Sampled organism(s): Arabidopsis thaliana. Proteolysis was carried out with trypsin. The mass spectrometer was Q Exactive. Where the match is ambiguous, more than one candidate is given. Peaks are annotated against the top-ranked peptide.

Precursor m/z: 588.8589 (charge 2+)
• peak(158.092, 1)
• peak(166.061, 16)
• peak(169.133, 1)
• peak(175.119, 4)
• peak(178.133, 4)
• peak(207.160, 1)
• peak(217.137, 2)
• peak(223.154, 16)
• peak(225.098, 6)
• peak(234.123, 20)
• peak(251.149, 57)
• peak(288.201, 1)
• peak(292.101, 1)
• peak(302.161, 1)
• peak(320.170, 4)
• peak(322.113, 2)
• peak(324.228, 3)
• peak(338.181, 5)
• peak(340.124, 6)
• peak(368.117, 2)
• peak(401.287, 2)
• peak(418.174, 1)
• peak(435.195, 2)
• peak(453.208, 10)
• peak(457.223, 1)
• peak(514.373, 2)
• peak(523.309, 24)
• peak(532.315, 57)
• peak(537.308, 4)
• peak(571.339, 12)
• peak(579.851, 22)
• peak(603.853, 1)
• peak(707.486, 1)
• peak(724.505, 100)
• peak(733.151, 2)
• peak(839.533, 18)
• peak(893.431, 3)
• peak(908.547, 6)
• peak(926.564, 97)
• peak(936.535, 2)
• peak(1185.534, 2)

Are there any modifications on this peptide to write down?
No modifications to list.

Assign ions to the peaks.
158.092 -> y1-NH3, 175.119 -> y1, 223.154 -> a2, 225.098 -> HS internal, 251.149 -> b2, 288.201 -> y2, 320.170 -> b3-H2O, 322.113 -> HSD-H2O internal, 324.228 -> PLL internal, 338.181 -> b3, 340.124 -> HSD internal, 401.287 -> y3, 435.195 -> b4-H2O, 453.208 -> b4, 514.373 -> y4, 523.309 -> y9-H2O++, 532.315 -> y9++, 579.851 -> precursor-H2O++, 707.486 -> y6-NH3, 724.505 -> y6, 839.533 -> y7, 908.547 -> y8-H2O, 926.564 -> y8

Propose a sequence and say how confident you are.
LHSDPLLLIR
Confidence: 0.99

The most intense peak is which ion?
The annotation at m/z 724.505 is y6, which stands for the last 6 residues (PLLLIR), charge 1+.